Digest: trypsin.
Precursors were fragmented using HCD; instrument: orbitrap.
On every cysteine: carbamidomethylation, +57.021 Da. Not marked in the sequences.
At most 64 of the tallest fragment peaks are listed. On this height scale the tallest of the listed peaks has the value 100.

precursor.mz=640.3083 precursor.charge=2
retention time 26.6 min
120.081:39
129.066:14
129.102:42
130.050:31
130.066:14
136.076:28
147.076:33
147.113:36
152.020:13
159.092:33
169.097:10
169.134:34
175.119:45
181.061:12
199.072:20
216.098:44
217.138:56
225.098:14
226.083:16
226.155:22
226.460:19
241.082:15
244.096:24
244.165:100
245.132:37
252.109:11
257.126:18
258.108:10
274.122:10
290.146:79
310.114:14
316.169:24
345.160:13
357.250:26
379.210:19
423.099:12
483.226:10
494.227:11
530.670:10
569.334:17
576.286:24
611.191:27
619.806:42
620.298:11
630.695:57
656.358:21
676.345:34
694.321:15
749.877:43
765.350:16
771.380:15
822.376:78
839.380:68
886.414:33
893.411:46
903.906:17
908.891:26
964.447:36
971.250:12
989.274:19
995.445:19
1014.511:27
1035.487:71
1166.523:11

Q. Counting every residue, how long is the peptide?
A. 13 residues.

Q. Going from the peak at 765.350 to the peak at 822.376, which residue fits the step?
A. Difference 57.026, in line with glycine (G) (residue mass 57.021).

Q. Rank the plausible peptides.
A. IMAAAGAAEDGFR 99%

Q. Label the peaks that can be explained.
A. 822.376 y8 | 1035.487 y11 | 217.138 a2 | 893.411 y9 | 175.119 y1 | 120.081 immonium F | 245.132 b2 | 964.447 y10 | 316.169 b3 | 379.210 y3 | 765.350 y7 | 694.321 y6 | 345.160 internal MAAA | 1166.523 y12 | 274.122 internal MAA

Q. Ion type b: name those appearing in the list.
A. b2 and b3.